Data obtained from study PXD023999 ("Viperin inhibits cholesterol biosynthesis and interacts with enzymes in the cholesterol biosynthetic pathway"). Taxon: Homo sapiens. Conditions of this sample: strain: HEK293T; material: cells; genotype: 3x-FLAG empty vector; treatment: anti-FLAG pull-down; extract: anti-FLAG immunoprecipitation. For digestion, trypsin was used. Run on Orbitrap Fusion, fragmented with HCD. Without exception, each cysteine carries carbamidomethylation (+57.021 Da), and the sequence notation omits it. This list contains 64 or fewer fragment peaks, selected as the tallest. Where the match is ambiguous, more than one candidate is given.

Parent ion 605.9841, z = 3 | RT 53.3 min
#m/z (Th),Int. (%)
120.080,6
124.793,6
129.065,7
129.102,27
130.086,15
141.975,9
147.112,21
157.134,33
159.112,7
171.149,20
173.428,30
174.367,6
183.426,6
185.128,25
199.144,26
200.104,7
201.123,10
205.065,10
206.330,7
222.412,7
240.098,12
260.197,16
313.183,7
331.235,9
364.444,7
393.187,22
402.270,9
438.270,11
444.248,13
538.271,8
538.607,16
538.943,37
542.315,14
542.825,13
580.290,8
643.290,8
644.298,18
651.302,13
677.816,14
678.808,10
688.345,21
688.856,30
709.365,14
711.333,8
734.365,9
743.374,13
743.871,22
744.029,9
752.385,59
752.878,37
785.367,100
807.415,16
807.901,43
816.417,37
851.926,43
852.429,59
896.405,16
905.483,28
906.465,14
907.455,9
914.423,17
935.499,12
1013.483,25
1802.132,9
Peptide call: LAQQM[Dioxidation]ENRPSVQAALK, fairly high, 90%
Mods: dioxidation on M5
Calculated mass: 1814.9309 Da
Precursor error: -0.2 ppm
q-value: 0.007
Organism: Homo sapiens
Observed mass: 1814.930 Da
Ion assignments: y1-H2O = 129.102, y1-NH3 = 130.086, y1 = 147.112, a2 = 157.134, b2 = 185.128, y2 = 260.197, b3 = 313.183, y3 = 331.235, y4 = 402.270, y10++ = 542.315, y12++ = 688.345, b13-H2O++ = 734.365, b13++ = 743.374, y13-NH3++ = 743.871, y13++ = 752.385, y14-H2O++ = 807.415, y14-NH3++ = 807.901, y14++ = 816.417, y15++ = 851.926, y15++ isotope = 852.429